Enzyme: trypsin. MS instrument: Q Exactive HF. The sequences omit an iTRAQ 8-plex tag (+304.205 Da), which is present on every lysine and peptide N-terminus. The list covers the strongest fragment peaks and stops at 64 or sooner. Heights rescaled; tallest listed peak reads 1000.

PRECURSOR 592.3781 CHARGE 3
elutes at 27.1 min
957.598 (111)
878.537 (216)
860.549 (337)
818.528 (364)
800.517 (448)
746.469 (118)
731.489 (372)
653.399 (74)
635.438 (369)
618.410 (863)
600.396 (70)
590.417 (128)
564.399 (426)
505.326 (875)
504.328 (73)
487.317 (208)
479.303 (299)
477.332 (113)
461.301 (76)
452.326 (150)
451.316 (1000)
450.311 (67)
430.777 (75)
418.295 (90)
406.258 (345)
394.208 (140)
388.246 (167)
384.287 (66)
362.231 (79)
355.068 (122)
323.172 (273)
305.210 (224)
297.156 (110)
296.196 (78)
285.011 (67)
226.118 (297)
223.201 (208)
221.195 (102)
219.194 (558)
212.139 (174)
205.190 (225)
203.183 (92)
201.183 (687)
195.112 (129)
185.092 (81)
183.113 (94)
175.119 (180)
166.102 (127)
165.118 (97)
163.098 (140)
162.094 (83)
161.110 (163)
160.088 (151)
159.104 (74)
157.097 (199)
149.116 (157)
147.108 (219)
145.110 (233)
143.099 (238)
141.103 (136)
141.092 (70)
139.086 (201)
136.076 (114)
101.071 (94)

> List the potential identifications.
TVILSPPQALK
Est. probability: 0.99
Not ruled out: none

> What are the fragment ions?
{"imm(Q)": 101.071, "int SP-CO": 157.097, "int SP": 185.092, "int PP": 195.112, "int PQ": 226.118, "int PQA": 297.156, "cleaved tag": 305.210, "int PPQ": 323.172, "int PPQA": 394.208, "b1": 406.258, "y5^2": 430.777, "y1": 451.316, "a2": 477.332, "y6^2": 479.303, "b2-H2O": 487.317, "b2": 505.326, "y2": 564.399, "a3": 590.417, "b3-H2O": 600.396, "b3": 618.410, "y3": 635.438, "b4": 731.489, "y4-NH3": 746.469, "b5-H2O": 800.517, "b5": 818.528, "y5": 860.549, "y6": 957.598}

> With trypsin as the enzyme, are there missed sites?
There are none.

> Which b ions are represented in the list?
b1, b2, b3, b4 and b5.

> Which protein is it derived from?
Neural cell adhesion molecule L1 (A0A3Q1G2H4), residues 535 to 545 (not unique: other genes encoding it, 2).

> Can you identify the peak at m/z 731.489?
m/z 731.489: b4, the first 4 residues (TVIL), charge 1+.